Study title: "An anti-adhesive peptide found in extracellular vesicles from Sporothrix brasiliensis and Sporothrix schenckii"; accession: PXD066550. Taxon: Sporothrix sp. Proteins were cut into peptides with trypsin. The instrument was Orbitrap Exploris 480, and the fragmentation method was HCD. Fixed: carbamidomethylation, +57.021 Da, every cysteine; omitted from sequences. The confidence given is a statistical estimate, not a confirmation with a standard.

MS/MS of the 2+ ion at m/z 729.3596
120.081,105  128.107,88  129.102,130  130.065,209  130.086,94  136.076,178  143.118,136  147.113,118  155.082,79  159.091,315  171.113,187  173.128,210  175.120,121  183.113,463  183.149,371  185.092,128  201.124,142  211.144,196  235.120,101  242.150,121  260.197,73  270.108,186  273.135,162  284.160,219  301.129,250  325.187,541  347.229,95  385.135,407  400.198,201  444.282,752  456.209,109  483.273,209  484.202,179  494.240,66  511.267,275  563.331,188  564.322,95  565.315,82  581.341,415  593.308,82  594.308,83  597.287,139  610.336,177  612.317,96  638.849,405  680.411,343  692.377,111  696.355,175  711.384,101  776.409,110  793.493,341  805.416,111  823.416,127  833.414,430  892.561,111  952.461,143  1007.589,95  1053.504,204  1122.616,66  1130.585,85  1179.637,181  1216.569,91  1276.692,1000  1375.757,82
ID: GLAYTEMMTTLAR (0.60) / GIAYTEMMTTLAR (0.30)
Leucine and isoleucine cannot be told apart here.
Peak annotations for the leading candidate:
136.08 → imm(Y)
143.12 → a2
171.11 → b2
175.12 → y1
242.15 → b3
692.38 → y6
823.42 → y7
952.46 → y8
1053.50 → y9
1216.57 → y10
Likely also present: VTTPINWVPGDDVIVHPSIK, 3+, precursor 729.73. Ions: y1 147.11, b2 201.12, y2 260.20, y3 347.23, y4 444.28, y5 581.34, y6 680.41, y7 793.49, y8 892.56, y9 1007.59, y10 1122.62, y11 1179.64, y12 1276.69, y13 1375.76